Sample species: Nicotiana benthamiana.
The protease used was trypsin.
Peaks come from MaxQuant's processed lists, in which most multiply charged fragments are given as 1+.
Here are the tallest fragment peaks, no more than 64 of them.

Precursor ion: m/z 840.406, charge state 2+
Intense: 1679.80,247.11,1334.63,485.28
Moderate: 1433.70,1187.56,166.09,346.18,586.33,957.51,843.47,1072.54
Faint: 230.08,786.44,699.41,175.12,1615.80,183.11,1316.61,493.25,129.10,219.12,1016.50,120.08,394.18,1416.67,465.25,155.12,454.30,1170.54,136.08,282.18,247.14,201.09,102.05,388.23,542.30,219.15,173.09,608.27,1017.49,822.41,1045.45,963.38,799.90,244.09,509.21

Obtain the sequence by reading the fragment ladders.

A neutral mass of 1678.797 Da follows from the precursor at m/z 840.406 with charge 2+.

y ladder from the C-terminus, baseline water + proton = 19.018:
y1 175.12: +156.10 = R
y(n) 388.23: +213.11 = a gap (could be G + R, or N + V, in either order)
y(n) 485.28: +97.05 = P
y(n) 586.33: +101.05 = T
y(n) 699.41: +113.08 = L/I
y(n) 786.44: +87.03 = S
y(n) 843.47: +57.03 = G
y(n) 957.51: +114.04 = N
y(n) 1072.54: +115.03 = D
y(n) 1187.56: +115.02 = D
y(n) 1334.63: +147.07 = F
y(n) 1433.70: +99.07 = V
From the last y ion up to MH+: 246.10 = a gap (could be M(+15.99) + V, in either order)

Here is the b series, read from the N-terminus and starting from a proton (1.007):
b2 247.11: +246.10 = a gap (could be M(+15.99) + V, in either order)
b3 346.18: +99.07 = V
b4 493.25: +147.07 = F
b5 608.27: +115.02 = D

Putting the steps together: (246.10 Da)VFDDNGSLTP(213.11 Da)R. This is not a full sequence. L stands for leucine or isoleucine, which have the same mass.

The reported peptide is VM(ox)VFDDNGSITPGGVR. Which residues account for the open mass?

246.10 = VM(ox) (calculated 246.104)
213.11 = GGV (calculated 213.111)
The peptide's calculated mass is 1678.798 Da.

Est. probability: 0.99
Peak identities:
- 120.08: immonium F
- 175.12: y1
- 183.11: b2-CH4SO
- 219.12: a2
- 219.15: internal-VF-CO
- 247.11: b2
- 247.14: internal-VF
- 282.18: b3-CH4SO
- 346.18: b3
- 388.23: y4
- 394.18: internal-M(ox)VF
- 465.25: a4
- 485.28: y5
- 493.25: b4
- 509.21: internal-M(ox)VFD
- 586.33: y6
- 608.27: b5
- 699.41: y7
- 786.44: y8
- 843.47: y9
- 957.51: y10
- 963.38: b9-H2O
- 1072.54: y11
- 1170.54: y12-NH3
- 1187.56: y12
- 1334.63: y13
- 1416.67: y14-NH3
- 1433.70: y14
- 1679.80: precursor